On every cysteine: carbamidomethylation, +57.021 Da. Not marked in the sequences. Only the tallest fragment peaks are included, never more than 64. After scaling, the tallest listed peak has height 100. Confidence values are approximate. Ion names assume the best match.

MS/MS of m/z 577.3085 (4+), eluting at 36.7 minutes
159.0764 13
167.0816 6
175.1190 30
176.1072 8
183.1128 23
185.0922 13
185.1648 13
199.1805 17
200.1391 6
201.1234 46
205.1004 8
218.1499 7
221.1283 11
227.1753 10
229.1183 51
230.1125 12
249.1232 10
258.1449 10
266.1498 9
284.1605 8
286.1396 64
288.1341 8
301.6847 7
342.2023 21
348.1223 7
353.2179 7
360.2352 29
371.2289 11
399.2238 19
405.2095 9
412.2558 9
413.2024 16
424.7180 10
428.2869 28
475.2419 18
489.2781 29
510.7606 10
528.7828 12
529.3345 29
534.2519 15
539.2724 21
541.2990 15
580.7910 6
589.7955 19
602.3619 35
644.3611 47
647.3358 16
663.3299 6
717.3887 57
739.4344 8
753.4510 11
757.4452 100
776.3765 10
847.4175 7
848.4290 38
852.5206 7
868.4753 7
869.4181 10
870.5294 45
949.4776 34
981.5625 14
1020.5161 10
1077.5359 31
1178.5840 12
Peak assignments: 175.1190 is y1 | 360.2352 is y3 | 489.2781 is y4 | 602.3619 is y5 | 301.6847 is y5++ | 717.3887 is y6 | 848.4290 is y7 | 424.7180 is y7++ | 949.4776 is y8 | 475.2419 is y8++ | 1020.5161 is y9 | 510.7606 is y9++ | 1077.5359 is y10 | 539.2724 is y10++ | 1178.5840 is y11 | 589.7955 is y11++ | 663.3299 is y12++ | 229.1183 is b2 | 342.2023 is b3 | 753.4510 is b7 | 852.5206 is b8 | 981.5625 is b9 | 580.7910 is y11-H2O++ | 201.1234 is a2 | 159.0764 is int. TG | 167.0816 is int. PS-H2O | 185.0922 is int. PS | 221.1283 is int. FT-CO | 230.1125 is int. TGA | 249.1232 is int. FT | 266.1498 is int. PSV-H2O | 284.1605 is int. PSV | 348.1223 is int. TMD | 412.2558 is int. VKPS | 413.2024 is int. PSVE
Top hit: LDLVKPSVEFTGATMDIEGKR - firm
Mods: none; Formula: C101H168N26O33S; Error: +2.6 ppm; Share of listed intensity explained: 54%; Cleavages seen: 15 of 20; Source protein: DUF3581 domain-containing protein (VSAL_I1766, B6EN40); Location: 163-183; Organism: Aliivibrio salmonicida

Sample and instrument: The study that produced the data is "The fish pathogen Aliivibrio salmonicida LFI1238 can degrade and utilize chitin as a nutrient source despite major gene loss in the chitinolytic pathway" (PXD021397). Biological source: Aliivibrio salmonicida LFI1238. Sample details: strain: LFI1238; medium: minimal medium with 1% beta-chitin as sole carbon source; time: mid-exponential phase. Enzyme: trypsin. Instrument and fragmentation method: Q Exactive, HCD.